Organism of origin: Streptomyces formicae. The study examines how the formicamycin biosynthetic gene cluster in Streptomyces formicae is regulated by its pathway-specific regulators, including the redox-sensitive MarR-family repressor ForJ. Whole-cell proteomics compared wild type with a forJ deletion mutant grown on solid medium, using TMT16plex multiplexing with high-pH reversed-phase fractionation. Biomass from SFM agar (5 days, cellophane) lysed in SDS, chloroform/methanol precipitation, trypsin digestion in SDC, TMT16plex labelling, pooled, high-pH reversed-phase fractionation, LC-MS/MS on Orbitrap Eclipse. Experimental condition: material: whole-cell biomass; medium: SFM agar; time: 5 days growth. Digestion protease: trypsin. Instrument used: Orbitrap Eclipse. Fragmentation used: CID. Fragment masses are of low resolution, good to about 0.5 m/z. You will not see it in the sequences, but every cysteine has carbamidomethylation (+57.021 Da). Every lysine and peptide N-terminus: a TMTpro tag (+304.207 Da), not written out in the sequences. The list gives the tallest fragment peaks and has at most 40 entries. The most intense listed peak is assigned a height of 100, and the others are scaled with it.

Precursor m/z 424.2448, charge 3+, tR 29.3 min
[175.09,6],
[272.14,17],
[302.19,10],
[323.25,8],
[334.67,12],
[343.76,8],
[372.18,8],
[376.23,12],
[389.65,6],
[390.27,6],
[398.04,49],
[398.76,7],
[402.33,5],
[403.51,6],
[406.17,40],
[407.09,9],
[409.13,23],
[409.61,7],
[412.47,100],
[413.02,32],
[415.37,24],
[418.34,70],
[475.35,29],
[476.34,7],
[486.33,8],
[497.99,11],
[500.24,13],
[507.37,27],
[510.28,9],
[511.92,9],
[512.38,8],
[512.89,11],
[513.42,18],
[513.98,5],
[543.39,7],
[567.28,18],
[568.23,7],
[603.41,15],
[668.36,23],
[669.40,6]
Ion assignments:
| m/z | ion |
|---|---|
| 418.34 | prec-H2O(3+) |
| 475.35 | b2 |
| 668.36 | y6 |
| 409.13 | y3 |
| 567.28 | y5 |
| 272.14 | y2 |
| 603.41 | b3 |
| 500.24 | b7(2+) |
| 376.23 | b1 |
| 334.67 | y6(2+) |
| 302.19 | b3(2+) |
| 510.28 | y4 |
| 372.18 | b5-H2O(2+) |
| 343.76 | b4-H2O(2+) |
| 476.34 | b2 13C |
| 568.23 | y5 13C |
| 398.76 | y7(2+) |
| 669.40 | y6 13C |
| 389.65 | y7-H2O(2+) |
| 175.09 | y1 |
Suggested sequence: AVQTGTHPR
Estimated confidence: 0.99
Other possibilities: nothing close
Calculated monoisotopic mass: 1269.7114 Da
Matched intensity: 44%
From protein: Leucine--tRNA ligase (leuS, A0A291Q861)
Protein's organism: Streptomyces formicae
Order not shown by the fragments: none